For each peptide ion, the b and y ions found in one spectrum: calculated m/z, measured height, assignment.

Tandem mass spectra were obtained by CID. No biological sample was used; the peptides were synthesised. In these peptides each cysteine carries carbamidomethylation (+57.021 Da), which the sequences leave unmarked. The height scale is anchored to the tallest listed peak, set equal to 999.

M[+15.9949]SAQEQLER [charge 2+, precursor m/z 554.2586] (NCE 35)
175.119 60 y1
235.075 180 b2
304.162 160 y2
306.112 100 b3
417.246 170 y3
434.170 80 b4
437.225 30 y7²⁺
545.304 999 y4
563.213 40 b5
674.347 300 y5
691.272 50 b6
802.405 350 y6
804.356 70 b7
873.442 220 y7
933.398 70 b8
960.474 40 y8

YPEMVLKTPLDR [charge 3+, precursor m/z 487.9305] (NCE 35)
175.119 60 y1
250.645 150 y4²⁺
261.123 60 b2
290.146 20 y2
301.169 130 y5²⁺
365.216 30 y6²⁺
390.166 20 b3
403.230 80 y3
421.758 20 y7²⁺
431.231 20 b7²⁺
471.293 50 y8²⁺
481.754 270 b8²⁺
500.283 390 y4
521.206 10 b4
536.813 40 y9²⁺
601.330 539 y5
620.275 40 b5
644.336 70 b11²⁺
649.860 999 y11²⁺
729.425 20 y6
733.359 80 b6
861.454 160 b7
962.502 20 b8

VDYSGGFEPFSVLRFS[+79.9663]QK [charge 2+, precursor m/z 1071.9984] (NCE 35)
442.170 80 y3
589.238 50 y4
596.300 30 y9²⁺
644.826 70 y10²⁺
709.347 20 y11²⁺
726.309 80 b7
745.339 140 y5
777.883 30 b14²⁺
811.392 80 y13²⁺
839.903 90 y14²⁺
851.417 90 b15²⁺
855.352 350 b8
858.423 170 y6
883.419 170 y15²⁺
934.916 50 b16²⁺
952.405 30 b9
957.492 160 y7
964.951 999 y16²⁺
998.946 80 b17²⁺
1044.524 260 y8
1099.473 110 b10
1186.505 50 b11
1191.592 360 y9
1285.573 60 b12
1288.645 519 y10
1398.658 70 b13
1417.688 70 y11
1554.759 230 b14
1564.756 20 y12
1701.827 190 b15
1996.884 10 b17

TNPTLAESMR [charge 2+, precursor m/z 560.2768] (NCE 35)
216.098 180 b2
306.159 10 y2
393.191 50 y3
414.198 10 b4
452.731 999 y8²⁺
509.753 70 y9²⁺
522.234 80 y4
527.282 50 b5
593.271 220 y5
598.320 30 b6
706.355 70 y6
727.362 20 b7
807.403 30 y7
904.456 839 y8